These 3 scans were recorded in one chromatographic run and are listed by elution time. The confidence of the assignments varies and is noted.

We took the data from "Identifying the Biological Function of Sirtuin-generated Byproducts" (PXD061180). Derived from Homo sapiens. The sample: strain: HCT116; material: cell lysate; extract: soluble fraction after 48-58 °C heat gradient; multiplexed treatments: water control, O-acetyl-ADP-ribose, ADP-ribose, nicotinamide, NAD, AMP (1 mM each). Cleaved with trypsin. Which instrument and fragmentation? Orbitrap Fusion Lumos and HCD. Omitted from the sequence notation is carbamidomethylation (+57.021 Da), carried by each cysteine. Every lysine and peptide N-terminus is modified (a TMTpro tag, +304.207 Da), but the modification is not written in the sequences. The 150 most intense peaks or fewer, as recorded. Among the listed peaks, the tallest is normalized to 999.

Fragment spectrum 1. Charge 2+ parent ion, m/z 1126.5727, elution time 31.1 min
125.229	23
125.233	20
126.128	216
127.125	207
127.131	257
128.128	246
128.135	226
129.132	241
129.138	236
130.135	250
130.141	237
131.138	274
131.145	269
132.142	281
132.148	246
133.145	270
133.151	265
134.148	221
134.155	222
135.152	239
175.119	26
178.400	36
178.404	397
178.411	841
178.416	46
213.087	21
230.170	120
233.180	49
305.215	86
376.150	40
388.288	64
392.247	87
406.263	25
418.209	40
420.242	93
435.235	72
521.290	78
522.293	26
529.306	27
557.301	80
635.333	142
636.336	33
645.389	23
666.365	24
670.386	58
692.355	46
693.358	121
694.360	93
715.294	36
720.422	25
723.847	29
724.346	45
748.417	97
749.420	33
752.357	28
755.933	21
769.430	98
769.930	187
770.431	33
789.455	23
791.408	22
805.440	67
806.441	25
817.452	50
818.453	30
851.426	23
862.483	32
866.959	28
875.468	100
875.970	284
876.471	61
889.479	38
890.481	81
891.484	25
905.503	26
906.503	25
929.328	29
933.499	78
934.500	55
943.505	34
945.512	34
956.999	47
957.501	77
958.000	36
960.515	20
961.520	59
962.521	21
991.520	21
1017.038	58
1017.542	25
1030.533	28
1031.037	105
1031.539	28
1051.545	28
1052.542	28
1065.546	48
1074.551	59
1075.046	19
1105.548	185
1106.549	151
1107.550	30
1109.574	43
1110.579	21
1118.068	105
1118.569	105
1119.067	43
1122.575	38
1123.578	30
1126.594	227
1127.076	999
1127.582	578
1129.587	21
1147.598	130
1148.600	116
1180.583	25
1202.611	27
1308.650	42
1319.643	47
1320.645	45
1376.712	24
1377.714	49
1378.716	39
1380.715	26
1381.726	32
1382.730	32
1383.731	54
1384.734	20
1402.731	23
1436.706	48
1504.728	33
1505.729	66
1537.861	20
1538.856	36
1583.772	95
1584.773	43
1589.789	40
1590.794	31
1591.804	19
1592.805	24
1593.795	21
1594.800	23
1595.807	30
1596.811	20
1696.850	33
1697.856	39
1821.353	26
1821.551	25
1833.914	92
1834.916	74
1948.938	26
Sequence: SENLGQGDKPDYFSS
Match probability: 0.99
Peak assignments:
ion	m/z
reporter	126.128
reporter	127.125
reporter	127.131
reporter	128.128
reporter	128.135
reporter	129.132
reporter	129.138
reporter	130.135
reporter	130.141
reporter	131.138
reporter	131.145
reporter	132.142
reporter	132.148
reporter	133.145
reporter	133.151
reporter	134.148
reporter	134.155
reporter	135.152
tag ion	305.215
int(PDY)	376.150
b1+	392.247
b2+	521.290
b2+ isotope	522.293
b3+	635.333
b3+ isotope	636.336
int(DKP)	645.389
y6+	715.294
a4+	720.422
b4+	748.417
b4+ isotope	749.420
b9++	769.430
b5+	805.440
b5+ isotope	806.441
b11-NH3++	866.959
b11++	875.468
a6+	905.503
a6+ isotope	906.503
b6+	933.499
b6+ isotope	934.500
b12++	956.999
b12++ isotope	957.501
b12++ 2nd isotope	958.000
b13++	1030.533
b14-NH3++	1065.546
b8+	1105.548
b8+ isotope	1106.549
b8+ 2nd isotope	1107.550
p-NH3++	1118.068
p-NH3++ isotope	1118.569
p-NH3++ 2nd isotope	1119.067
y7-H2O+	1129.587
y7+	1147.598
y7+ isotope	1148.600
y9+	1319.643
y9+ isotope	1320.645
y11+	1504.728
b9+	1537.861
b9+ isotope	1538.856

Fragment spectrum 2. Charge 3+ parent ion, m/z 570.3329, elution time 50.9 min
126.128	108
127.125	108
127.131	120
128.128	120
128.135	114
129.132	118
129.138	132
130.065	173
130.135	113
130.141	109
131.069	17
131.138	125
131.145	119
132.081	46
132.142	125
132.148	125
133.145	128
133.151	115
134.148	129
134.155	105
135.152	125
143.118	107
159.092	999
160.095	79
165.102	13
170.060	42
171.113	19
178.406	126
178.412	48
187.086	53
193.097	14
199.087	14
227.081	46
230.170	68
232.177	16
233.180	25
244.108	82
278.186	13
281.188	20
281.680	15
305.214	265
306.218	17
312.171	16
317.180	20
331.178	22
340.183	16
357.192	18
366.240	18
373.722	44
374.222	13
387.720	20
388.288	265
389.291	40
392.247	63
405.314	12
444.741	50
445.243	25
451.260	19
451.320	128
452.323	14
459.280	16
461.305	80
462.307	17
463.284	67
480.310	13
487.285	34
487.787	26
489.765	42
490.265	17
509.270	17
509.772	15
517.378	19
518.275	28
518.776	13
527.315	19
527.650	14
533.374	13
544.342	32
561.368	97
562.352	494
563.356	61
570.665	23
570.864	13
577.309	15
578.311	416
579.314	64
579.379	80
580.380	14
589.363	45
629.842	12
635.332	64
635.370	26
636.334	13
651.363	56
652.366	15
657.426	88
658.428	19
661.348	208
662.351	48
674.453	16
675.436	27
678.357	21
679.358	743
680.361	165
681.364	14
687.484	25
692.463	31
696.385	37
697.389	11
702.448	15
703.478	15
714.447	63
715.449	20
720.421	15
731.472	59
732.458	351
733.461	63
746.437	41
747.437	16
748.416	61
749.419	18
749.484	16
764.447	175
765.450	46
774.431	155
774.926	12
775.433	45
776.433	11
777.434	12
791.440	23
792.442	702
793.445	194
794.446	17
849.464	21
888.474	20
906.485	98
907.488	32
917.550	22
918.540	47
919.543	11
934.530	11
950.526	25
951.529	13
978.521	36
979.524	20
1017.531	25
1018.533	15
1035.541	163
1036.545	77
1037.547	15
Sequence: unidentified

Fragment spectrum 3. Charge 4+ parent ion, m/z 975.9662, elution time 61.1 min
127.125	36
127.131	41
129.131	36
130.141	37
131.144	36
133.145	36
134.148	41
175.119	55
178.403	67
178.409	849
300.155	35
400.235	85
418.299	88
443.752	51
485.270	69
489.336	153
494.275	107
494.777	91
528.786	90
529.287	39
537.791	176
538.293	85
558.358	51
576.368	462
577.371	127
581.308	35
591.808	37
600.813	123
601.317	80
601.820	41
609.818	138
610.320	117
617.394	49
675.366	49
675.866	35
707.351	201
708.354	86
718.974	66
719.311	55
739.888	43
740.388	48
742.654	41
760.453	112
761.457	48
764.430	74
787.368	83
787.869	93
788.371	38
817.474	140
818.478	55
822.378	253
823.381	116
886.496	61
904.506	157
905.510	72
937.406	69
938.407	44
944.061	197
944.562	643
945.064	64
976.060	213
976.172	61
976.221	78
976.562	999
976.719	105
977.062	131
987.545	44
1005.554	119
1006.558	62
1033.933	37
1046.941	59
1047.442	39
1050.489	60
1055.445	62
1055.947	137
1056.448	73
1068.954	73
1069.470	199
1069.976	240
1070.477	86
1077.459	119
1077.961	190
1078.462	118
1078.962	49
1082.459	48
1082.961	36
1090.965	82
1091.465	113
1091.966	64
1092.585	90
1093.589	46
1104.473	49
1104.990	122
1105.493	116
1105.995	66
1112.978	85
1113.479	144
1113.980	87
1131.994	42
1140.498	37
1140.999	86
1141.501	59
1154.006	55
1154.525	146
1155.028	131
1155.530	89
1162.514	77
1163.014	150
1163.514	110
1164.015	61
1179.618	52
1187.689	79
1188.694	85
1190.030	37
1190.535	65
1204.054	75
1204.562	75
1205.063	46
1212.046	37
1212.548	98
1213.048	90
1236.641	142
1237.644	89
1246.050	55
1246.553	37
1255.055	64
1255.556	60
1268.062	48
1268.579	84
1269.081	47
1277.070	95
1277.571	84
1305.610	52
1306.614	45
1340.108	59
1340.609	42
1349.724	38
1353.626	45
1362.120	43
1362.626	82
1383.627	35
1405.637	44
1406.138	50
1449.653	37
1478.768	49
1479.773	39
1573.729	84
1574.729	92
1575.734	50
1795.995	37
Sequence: LASPSGSTSSGLEVVAPEGTSAPGGGPGTLDDSATICR + a calcium ion in place of two protons (+37.947 Da) (site open)
Match probability: 0.90
Peak assignments:
ion	m/z
reporter	127.125
reporter	127.131
reporter	129.131
reporter	130.141
reporter	131.144
reporter	133.145
reporter	134.148
y1+	175.119
int(GLE)	300.155
b1+	418.299
b2+	489.336
b3-H2O+	558.358
b3+	576.368
b3+ isotope	577.371
y6+	707.351
y6+ isotope	708.354
b5+	760.453
b5+ isotope	761.457
y16++	787.368
y16++ isotope	787.869
y16++ 2nd isotope	788.371
b6+	817.474
b6+ isotope	818.478
y7+	822.378
y7+ isotope	823.381
b7-H2O+	886.496
b7+	904.506
b7+ isotope	905.510
y8+	937.406
y8+ isotope	938.407
b8-H2O+	987.545
b8+	1005.554
b8+ isotope	1006.558
y9+	1050.489
y22-NH3++	1068.954
y22++	1077.459
y22++ isotope	1077.961
y22++ 2nd isotope	1078.462
y22++ 3rd isotope	1078.962
b9+	1092.585
b9+ isotope	1093.589
y23-NH3++	1104.473
y23++	1112.978
y23++ isotope	1113.479
y23++ 2nd isotope	1113.980
y24-NH3++	1154.006
y24++	1162.514
y24++ isotope	1163.014
y24++ 2nd isotope	1163.514
y24++ 3rd isotope	1164.015
b10+	1179.618
y25++	1212.046
y25++ isotope	1212.548
y25++ 2nd isotope	1213.048
b11+	1236.641
b11+ isotope	1237.644
y26-NH3++	1268.062
y12+	1305.610
y12+ isotope	1306.614
b12+	1349.724
y13+	1362.626
b13+	1478.768
b13+ isotope	1479.773
y16+	1573.729
y16+ isotope	1574.729
y16+ 2nd isotope	1575.734